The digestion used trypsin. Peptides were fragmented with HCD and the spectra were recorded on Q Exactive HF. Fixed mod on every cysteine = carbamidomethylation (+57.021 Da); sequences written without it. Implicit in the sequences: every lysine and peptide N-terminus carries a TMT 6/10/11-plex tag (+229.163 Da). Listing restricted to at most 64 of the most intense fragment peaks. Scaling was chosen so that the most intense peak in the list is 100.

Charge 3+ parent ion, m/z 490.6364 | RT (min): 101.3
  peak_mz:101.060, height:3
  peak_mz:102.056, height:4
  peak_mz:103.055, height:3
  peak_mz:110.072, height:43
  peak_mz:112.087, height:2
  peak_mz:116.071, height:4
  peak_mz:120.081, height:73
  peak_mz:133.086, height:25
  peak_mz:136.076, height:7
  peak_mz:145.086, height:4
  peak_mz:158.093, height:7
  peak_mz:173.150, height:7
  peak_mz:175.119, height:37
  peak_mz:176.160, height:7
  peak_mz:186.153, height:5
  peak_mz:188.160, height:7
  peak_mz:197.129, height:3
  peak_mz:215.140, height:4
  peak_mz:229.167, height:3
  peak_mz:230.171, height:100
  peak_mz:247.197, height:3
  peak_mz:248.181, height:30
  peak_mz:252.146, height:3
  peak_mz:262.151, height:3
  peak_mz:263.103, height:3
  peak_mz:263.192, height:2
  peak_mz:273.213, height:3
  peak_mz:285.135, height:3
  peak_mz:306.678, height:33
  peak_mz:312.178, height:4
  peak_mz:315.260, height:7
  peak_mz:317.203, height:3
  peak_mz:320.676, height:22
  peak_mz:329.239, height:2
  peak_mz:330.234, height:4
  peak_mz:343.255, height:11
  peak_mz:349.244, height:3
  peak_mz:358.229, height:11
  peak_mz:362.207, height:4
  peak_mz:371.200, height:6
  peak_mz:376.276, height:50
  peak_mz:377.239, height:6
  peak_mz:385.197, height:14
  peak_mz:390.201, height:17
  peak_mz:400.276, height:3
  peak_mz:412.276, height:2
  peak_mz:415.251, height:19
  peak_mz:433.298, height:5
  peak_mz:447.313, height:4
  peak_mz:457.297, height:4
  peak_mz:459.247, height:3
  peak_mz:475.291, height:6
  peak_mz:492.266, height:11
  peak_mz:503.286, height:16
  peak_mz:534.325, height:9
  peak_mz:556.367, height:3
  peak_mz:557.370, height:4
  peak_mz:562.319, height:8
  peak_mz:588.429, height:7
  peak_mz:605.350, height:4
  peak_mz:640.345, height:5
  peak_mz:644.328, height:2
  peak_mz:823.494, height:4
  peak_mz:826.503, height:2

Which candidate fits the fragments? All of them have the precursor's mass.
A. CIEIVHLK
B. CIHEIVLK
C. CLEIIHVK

Answer: B
Match counts for b and y ions: 3 for A, 7 for B and 3 for C.

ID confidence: 98%
Annotated peaks: 230.171 [intact tag], 376.276 [y1], 110.072 [imm(H)], 320.676 [b3^2], 390.201 [b1], 503.286 [b2], 385.197 [b4^2], 588.429 [y3], 475.291 [a2], 640.345 [b3], 102.056 [imm(E)], 362.207 [a1]